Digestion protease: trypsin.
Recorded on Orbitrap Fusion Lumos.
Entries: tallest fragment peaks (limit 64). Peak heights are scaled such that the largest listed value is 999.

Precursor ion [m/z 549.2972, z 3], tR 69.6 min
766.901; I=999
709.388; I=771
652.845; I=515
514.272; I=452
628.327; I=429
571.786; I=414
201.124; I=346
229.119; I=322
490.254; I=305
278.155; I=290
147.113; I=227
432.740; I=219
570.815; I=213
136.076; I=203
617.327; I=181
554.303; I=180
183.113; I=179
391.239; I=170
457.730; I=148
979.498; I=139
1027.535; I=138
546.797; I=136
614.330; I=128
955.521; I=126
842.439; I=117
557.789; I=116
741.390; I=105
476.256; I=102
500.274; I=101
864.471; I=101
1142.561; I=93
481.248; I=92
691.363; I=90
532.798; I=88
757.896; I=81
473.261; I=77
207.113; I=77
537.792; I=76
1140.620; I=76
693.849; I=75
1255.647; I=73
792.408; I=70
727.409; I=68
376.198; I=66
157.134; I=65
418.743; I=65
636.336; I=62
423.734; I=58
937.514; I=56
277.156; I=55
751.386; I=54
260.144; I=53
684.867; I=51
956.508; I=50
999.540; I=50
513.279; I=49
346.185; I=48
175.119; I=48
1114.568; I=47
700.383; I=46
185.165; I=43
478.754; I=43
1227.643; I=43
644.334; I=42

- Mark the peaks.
  - y1+, 147.11
- y2+, 278.16
- y3+, 391.24
- y4+, 554.30
- y5+, 691.36
- y5++, 346.19
- y6+, 792.41
- y10++, 617.33
- y11++, 652.85
- y12++, 709.39
- y12+++, 473.26
- y13++, 766.90
- b2+, 229.12
- b7+, 741.39
- b9+, 955.52
- b10++, 546.80
- b11+, 1255.65
- b11++, 628.33
- b12++, 684.87
- y2-H2O+, 260.14
- y11-NH3++, 644.33
- y12-H2O++, 700.38
- y13-H2O++, 757.90
- b9-H2O+, 937.51
- b10-H2O++, 537.79
- a2+, 201.12
- internal-YL, 277.16
- immonium Y, 136.08

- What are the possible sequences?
  1. LDLAGRDLTHYLMK 0.99